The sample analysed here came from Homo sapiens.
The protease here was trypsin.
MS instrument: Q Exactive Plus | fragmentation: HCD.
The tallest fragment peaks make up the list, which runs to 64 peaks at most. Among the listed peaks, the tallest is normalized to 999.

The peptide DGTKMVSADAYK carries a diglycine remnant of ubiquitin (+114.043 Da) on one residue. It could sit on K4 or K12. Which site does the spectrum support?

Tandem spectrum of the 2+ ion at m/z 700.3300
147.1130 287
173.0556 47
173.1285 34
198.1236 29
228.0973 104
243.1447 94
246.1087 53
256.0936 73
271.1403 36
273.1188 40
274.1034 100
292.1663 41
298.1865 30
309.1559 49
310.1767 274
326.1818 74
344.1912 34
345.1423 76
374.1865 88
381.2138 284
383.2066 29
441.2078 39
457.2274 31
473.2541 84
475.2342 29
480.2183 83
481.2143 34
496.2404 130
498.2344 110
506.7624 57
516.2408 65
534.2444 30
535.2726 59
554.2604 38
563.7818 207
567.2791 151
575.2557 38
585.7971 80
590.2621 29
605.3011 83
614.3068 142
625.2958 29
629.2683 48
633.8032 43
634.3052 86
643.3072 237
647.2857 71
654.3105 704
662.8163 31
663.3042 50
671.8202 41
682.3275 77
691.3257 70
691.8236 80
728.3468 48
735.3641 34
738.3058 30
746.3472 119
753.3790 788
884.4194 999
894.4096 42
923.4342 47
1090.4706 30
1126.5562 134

It is K4, and not K12, that fits y6 at 654.3105, y7 at 753.3790 and y8 at 884.4194. K4 carries the modification: DGTK[GG]MVSADAYK.

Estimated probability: 0.99
Identified fragments: 884.4194: y8; 753.3790: y7; 654.3105: y6; 147.1130: y1; 381.2138: y3; 310.1767: y2; 563.7818: y9^2; 567.2791: y5; 614.3068: y10^2; 1126.5562: y9; 496.2404: y4; 746.3472: b6; 498.2344: b4-H2O; 274.1034: b3; 374.1865: internal K[GG]M; 634.3052: y11-NH3^2; 473.2541: internal K[GG]MV; 605.3011: y10-H2O^2; 691.8236: parent-NH3^2; 345.1423: internal SADA; 326.1818: internal TK[GG]-H2O; 256.0936: b3-H2O; 647.2857: b5; 691.3257: parent-H2O^2; 516.2408: b4; 246.1087: a3; 629.2683: b5-H2O; 728.3468: b6-H2O; 173.0556: b2; 292.1663: y2-H2O; 344.1912: internal TK[GG]; 735.3641: y7-H2O; 475.2342: internal TK[GG]M